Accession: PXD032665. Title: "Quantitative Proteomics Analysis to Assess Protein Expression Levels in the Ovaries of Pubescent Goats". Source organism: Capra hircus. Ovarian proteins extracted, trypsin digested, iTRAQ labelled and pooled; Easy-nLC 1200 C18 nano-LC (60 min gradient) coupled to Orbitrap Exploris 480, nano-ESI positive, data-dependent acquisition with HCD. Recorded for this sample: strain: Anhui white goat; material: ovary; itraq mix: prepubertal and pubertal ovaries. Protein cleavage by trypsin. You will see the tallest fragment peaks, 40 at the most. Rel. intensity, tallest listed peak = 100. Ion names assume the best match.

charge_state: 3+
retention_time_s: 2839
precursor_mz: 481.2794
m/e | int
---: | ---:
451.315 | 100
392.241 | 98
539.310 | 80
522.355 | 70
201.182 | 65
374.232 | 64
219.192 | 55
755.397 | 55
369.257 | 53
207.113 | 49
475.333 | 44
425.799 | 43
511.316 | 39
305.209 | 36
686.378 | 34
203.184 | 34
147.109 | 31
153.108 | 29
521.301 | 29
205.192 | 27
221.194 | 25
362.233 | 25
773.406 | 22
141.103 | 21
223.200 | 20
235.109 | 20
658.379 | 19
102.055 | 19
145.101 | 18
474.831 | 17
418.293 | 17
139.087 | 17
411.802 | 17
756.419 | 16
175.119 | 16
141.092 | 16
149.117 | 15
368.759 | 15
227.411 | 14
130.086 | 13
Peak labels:
451.315 y1
522.355 y2
392.241 b1
539.310 b2
686.378 b3
773.406 b4
521.301 b2-H2O
755.397 b4-H2O
511.316 a2
658.379 a3
305.209 intact tag
Peptide call: [+304.2054]-SFFSFAK[+304.2054]
P(correct): 0.99
Chemical formula: C56[13C]14H104N14[15N]2O16; Monoisotopic mass: 1440.8227 Da; Explained intensity: 42%; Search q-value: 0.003; Protein match: Vesicle amine transport 1 like (VAT1L, A0A452G3P6); Measured neutral mass: 1440.816 Da